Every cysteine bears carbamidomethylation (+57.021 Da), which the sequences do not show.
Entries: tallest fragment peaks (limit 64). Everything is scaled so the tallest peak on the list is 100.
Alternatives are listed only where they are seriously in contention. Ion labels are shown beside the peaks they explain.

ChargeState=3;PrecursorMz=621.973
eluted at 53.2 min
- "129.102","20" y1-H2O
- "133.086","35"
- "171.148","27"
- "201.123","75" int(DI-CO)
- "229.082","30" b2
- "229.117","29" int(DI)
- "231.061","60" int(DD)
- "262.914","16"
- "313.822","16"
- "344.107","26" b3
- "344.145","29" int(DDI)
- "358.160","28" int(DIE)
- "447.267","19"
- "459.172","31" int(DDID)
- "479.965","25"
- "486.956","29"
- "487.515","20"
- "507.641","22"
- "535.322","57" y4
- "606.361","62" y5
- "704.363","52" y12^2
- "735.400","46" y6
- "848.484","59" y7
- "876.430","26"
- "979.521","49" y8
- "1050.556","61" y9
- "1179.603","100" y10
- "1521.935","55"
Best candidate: [+42.0106]-ADDIDIEAMLEAPYKK
Match probability: 0.99
Modifications: acetylation on the N-terminus; Formula: C82H130N18O29S; Calculated monoisotopic mass: 1862.8972 Da; Bond coverage: 10 of 15; Neutral mass: 1862.897 Da; Order not fixed by the main ion series: A1-D2, D5-I6, P13-K16

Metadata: The protease here was trypsin. Data were collected on Q Exactive Plus.